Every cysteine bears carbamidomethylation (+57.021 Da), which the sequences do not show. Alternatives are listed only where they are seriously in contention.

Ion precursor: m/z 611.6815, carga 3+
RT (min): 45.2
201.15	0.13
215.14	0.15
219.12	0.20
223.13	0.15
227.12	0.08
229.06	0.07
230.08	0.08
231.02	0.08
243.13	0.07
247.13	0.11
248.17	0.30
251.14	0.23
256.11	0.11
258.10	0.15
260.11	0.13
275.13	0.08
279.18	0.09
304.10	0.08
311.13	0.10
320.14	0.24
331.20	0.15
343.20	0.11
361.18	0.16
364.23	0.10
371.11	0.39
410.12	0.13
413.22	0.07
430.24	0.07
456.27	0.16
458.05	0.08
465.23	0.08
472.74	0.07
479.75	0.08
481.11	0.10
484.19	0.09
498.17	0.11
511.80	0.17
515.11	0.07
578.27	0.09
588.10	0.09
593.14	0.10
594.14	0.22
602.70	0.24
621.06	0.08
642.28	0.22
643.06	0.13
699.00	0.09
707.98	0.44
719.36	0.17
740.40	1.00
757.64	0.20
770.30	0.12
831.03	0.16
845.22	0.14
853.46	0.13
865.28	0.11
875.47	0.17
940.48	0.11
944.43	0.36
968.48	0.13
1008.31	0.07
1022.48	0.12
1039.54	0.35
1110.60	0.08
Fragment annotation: none made
Candidates: none found

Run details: The sample originates from Bacillus subtilis subsp. subtilis NCIB 3610 = ATCC 6051 = DSM 10. The sample: strain: NCIB 3610; material: pellicle biofilm cells; time: 28 h. Peptides were generated by digestion with trypsin. Dissociation method: HCD. MS2 resolution: low (0.5 m/z tolerance).